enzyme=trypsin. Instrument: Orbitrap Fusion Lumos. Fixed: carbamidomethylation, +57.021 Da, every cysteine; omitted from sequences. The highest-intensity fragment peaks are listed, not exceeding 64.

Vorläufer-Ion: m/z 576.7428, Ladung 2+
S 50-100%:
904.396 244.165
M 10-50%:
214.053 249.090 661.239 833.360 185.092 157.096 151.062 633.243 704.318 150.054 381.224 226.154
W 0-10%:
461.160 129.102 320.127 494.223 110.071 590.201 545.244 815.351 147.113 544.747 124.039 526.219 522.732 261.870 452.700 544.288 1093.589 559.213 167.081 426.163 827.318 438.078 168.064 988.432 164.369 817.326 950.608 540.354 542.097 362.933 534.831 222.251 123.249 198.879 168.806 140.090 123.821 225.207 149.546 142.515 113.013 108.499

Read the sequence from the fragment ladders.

Charge 2+ and m/z 576.7428 put the neutral mass of the precursor at 1151.471 Da.

The y ladder begins at 19.018 (water plus a proton) and is read from the C-terminus:
y1 147.113: +128.095 = K
y2 244.165: +97.052 = P
y3 381.224: +137.059 = H
y4 544.288: +163.064 = Y
y5 704.318: +160.030 = C(+57.02)
y6 833.360: +129.042 = E
y7 904.396: +71.036 = A
From the last y ion to the intact peptide (MH+): 248.08 = possibly M(+15.99) + T (order not shown)

b-ion ladder, read starting at the N-terminus, from a single proton (1.007):
b2 249.090: +248.083 = possibly M(+15.99) + T (order not shown)
b3 320.127: +71.037 = A

Together the steps give <248.083>AECYHPK, with each open stretch written as its mass.

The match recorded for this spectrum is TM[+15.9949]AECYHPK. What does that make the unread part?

248.083 = TM[+15.9949] (calculated 248.083)
Total: 1151.474 Da calculated, 1151.471 Da from the precursor.

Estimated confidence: almost certain, 99%
Labelled peaks:
| m/z | ion |
|---|---|
| 904.396 | y7+ |
| 244.165 | y2+ |
| 249.090 | b2+ |
| 833.360 | y6+ |
| 185.092 | b2-CH4SO+ |
| 704.318 | y5+ |
| 381.224 | y3+ |
| 226.154 | y2-H2O+ |
| 461.160 | internal CYH |
| 129.102 | y1-H2O+ |
| 320.127 | b3+ |
| 494.223 | y8-CH4SO++ |
| 110.071 | H immonium |
| 590.201 | internal ECYH |
| 545.244 | precursor-CH4SO++ 13C |
| 815.351 | y6-H2O+ |
| 147.113 | y1+ |
| 544.747 | precursor-CH4SO++ |
| 526.219 | y8++ |
| 452.700 | y7++ |
| 544.288 | y4+ |